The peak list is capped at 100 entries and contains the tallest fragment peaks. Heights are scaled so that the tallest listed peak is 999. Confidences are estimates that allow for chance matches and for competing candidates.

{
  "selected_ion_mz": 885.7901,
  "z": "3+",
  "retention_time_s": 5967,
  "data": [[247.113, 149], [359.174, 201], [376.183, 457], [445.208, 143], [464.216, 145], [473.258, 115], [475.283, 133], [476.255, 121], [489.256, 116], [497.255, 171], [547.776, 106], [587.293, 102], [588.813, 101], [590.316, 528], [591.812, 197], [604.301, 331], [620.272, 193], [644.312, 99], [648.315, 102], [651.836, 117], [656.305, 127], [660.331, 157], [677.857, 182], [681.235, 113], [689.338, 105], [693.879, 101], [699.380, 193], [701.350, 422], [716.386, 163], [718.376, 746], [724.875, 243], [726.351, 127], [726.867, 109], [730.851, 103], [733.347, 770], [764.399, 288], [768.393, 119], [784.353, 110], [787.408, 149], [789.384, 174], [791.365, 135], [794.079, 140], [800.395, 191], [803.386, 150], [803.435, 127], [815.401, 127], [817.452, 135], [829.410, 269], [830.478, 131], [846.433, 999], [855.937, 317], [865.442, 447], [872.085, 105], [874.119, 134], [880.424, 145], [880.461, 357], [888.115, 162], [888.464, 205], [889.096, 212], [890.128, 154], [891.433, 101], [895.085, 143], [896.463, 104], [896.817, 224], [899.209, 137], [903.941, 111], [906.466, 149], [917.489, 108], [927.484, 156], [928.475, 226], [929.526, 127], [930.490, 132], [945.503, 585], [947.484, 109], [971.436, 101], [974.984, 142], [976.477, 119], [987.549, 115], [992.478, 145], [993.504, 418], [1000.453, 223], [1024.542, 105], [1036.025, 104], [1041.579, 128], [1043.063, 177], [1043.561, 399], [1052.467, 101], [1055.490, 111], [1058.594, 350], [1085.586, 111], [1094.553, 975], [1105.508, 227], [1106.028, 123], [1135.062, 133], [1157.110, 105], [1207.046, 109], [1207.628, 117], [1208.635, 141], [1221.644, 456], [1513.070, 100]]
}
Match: FTNEQLIVLENFVDQLYALDDR
Assignment confidence: probable
Other candidates: FTNEQLIVLENFVNQLYALDDR isolated at M+1, unlikely
The fragments do not clearly separate these candidates.
Modified residues: none
Molecular formula: C120H183N29O39
Calculated monoisotopic mass: 2654.3228 Da
Matched intensity: 28%
Backbone bonds with an ion: 8 of 21
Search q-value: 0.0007
Order taken from the database: F1-Q5, E10-F12, V13-D14, L16-R22
Matched peaks, assuming the first: y7 (865.442) | y8 (993.504) | y8^2 (497.255) | y10^2 (604.301) | y14^2 (855.937) | b5 (620.272) | b6 (733.347) | b7 (846.433) | b8 (945.503) | b9 (1058.594) | y8-NH3 (976.477) | y12-NH3^2 (726.351) | y15-H2O^2 (896.463) | b7-NH3 (829.410) | b8-H2O (927.484) | b8-NH3 (928.475) | b9-NH3 (1041.579)

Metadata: Organism of origin: Adineta vaga. The peptides result from digestion with trypsin. Acquired on timsTOF Pro.